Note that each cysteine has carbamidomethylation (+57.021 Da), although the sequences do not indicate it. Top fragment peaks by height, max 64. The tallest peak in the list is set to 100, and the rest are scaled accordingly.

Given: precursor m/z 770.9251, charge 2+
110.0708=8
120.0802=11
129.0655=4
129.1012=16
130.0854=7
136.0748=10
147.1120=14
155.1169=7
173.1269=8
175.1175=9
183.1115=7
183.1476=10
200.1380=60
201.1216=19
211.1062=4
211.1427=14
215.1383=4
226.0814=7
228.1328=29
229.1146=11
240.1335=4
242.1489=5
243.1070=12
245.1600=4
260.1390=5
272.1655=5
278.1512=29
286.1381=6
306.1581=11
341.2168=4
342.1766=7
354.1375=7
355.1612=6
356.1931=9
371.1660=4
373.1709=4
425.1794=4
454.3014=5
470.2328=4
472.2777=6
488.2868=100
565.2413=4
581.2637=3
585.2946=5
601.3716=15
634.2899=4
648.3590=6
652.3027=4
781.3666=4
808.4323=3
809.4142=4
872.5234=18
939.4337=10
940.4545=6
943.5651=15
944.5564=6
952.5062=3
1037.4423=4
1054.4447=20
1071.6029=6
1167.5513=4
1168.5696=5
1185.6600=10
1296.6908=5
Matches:
#1 NIQNQATGIIPIMK, 99%
Mods: none
Chemical formula: C67H117N19O20S
Precursor error: -5.6 ppm
Intensity explained: 60%
Bonds covered: 9 of 13
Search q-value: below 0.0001
Neutral mass: 1539.836 Da
Stretches of unproven order: N1-I2, T7-I9, P11-I12
Labelled peaks:
147.1120 y1
278.1512 y2
488.2868 y4
601.3716 y5
872.5234 y8
943.5651 y9
1185.6600 y11
228.1328 b2
356.1931 b3
470.2328 b4
129.1012 y1-18
130.0854 y1-17
260.1390 y2-18
1296.6908 y12-17
648.3590 y12-18(2+)
211.1062 b2-17
581.2637 b5-17
652.3027 b6-17
200.1380 a2
183.1476 internal IP-28
211.1427 internal IP
242.1489 internal IQ
243.1070 internal QN
371.1660 internal QNQ

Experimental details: The protease here was trypsin. Setup: Orbitrap Exploris 480, HCD.